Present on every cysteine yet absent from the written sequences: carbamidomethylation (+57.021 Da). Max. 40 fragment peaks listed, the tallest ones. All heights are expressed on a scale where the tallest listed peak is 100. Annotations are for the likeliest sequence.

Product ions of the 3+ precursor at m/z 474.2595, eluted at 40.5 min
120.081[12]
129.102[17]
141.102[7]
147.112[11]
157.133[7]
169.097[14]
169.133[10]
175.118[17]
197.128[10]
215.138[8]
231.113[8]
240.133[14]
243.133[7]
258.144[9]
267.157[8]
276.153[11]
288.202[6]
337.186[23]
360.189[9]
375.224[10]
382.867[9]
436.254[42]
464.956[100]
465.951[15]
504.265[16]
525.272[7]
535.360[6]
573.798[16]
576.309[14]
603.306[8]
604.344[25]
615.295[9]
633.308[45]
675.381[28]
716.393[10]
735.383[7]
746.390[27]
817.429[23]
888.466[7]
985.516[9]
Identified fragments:
ion	m/z
y1 +K	147.112
y2 +E	276.153
y3 +V	375.224
y4 +E	504.265
y5 +E	633.308
y6 +L	746.390
y7 +A	817.429
y8 +A	888.466
y9 +P	985.516
b2 +VP	197.128
b5 +PAA	436.254
b7 +PA	604.344
b8 +A	675.381
y1-H2O	129.102
y2-H2O	258.144
y5-H2O	615.295
a2	169.133
internal PA-CO	141.102
internal PA	169.097
internal LE-CO	215.138
internal PAA	240.133
internal LE	243.133
internal PPAA	337.186
Sequence: VPPAAPAALEEVEK 0.99
Mods: none; Elemental formula: C64H105N15O21; Monoisotopic mass: 1419.7609 Da; Mass error: -3.0 ppm; Intensity explained: 60%; Bonds covered: 10 of 13; From protein: tRNA (uracil-5-)-methyltransferase homolog A (TRMT2A, Q8IZ69); Location: 31-44; Precursor neutral mass: 1419.757 Da

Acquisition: In terms of species, the sample is from Homo sapiens. Peptide fragmentation: HCD.